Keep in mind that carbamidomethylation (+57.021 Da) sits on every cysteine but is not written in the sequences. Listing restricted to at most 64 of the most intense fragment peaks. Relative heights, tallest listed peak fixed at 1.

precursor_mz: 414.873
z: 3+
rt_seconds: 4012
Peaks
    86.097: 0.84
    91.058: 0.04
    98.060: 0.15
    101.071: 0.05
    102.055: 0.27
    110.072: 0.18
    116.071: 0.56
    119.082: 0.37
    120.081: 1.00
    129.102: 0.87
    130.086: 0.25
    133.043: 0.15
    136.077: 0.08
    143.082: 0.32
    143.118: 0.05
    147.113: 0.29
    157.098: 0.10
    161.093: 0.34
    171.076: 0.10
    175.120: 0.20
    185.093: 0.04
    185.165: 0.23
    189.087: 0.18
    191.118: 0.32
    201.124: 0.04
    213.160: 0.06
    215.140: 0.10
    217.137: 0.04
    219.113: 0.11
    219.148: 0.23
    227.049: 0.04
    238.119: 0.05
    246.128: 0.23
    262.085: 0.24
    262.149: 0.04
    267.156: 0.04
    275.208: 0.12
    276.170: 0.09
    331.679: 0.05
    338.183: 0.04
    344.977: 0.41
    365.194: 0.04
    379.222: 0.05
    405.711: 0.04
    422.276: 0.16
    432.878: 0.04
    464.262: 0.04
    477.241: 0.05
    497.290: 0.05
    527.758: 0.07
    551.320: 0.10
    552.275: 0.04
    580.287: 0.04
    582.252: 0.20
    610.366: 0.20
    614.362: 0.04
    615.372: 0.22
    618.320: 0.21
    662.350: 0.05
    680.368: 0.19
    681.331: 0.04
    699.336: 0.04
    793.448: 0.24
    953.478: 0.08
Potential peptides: {"STTCIEEFKK": 0.99}
Modifications: only the fixed ones | Molecular formula: C53H87N13O19S | Bonds covered: 8 of 9 | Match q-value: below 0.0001 | Order not shown by the fragments: S1-T2
Labelled peaks:
immonium F 120.081
y1-H2O 129.102
immonium L/I 86.097
a2 161.093
y1 147.113
immonium E 102.055
y1-NH3 130.086
y6 793.448
y5 680.368
b2 189.087
y3 422.276
immonium C(cam) 133.043
y2 275.208
y4 551.320
b2-H2O 171.076
y7 953.478
y5-H2O^2 331.679
y7^2 477.241
y5-H2O 662.350
y4-H2O^2 267.156

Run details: The origin of the sample is Caenorhabditis elegans. Protein cleavage by trypsin. The spectra come from Q Exactive HF, and fragmentation was by HCD.